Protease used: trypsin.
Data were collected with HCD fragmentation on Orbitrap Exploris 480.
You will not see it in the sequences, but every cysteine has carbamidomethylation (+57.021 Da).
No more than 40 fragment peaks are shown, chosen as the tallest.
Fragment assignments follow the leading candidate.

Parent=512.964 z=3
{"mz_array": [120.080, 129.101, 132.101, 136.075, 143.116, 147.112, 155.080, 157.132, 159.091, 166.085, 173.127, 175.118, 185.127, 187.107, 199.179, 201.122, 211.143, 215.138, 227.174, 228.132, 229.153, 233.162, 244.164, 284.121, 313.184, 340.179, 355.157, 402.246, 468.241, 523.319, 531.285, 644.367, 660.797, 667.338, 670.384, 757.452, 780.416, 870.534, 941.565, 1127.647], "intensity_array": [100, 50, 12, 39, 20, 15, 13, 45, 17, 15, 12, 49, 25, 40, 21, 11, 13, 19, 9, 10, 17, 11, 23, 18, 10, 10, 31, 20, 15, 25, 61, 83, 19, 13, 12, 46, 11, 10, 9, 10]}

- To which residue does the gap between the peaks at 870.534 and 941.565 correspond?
  A difference of 71.031 is observed; it matches alanine (A), residue mass 71.037.

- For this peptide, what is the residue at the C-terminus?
  Arginine, R.

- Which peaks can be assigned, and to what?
  a2 (157.13) | y1 (175.12) | b2 (185.13) | internal PGE (284.12) | b3 (313.18) | internal PGEA (355.16) | y3 (402.25) | internal PGEAL (468.24) | y4 (531.29) | y5 (644.37) | b7 (667.34) | y6 (757.45) | b8 (780.42) | y7 (870.53) | y8 (941.57) | y10 (1127.65)

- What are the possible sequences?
  ALQPGEALLLENLR
ID confidence: 0.99
Also possible: none

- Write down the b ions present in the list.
  b2, b3, b7 and b8.